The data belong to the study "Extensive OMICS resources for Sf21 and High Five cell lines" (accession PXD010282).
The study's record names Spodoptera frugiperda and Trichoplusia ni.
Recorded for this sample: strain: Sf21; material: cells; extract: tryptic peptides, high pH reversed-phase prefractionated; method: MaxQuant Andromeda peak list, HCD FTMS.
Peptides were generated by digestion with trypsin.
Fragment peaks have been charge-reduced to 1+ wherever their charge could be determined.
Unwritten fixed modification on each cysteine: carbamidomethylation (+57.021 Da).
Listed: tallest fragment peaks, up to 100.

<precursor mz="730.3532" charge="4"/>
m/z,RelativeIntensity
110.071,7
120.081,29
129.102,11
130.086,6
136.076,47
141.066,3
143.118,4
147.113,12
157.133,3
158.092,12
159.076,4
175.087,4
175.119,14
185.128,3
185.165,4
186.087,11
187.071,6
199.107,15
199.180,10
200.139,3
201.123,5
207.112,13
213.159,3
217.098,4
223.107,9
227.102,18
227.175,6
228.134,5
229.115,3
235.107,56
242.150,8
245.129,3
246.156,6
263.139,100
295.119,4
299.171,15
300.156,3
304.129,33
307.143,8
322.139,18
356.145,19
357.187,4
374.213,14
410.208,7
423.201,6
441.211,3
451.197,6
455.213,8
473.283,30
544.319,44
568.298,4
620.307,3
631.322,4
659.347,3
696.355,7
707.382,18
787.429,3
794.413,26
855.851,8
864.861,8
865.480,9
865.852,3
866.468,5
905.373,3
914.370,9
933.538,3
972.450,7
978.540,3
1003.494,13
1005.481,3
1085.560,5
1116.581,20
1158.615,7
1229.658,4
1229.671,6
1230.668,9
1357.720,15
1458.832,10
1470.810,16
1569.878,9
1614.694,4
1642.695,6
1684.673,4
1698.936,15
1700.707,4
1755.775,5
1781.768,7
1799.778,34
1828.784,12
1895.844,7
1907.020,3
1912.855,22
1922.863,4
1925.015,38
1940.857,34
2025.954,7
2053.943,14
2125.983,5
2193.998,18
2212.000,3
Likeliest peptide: NAILSDEIYCPPETSVLLASYAVQAR with a calcium ion in place of two protons (+37.947 Da); the site is not settled
ID confidence: 0.40
Not ruled out: none of these, probability 0.60
Measured neutral mass: 2917.384 Da
Peak annotations: 136.08: immonium Y, 544.32: y5, 1940.86: b17, 304.13: int(ASY-H2O), 473.28: y4, 794.41: y7, 1912.86: a17, 2194.00: b20-H2O, 707.38: y6, 322.14: int(ASY), 299.17: b3, 175.12: y1, 374.21: y3, 2053.94: b18, 158.09: a2, 186.09: b2, 2025.95: a18, 246.16: y2, 357.19: y3-NH3, 1922.86: b17-H2O, 2212.00: b20, 978.54: y9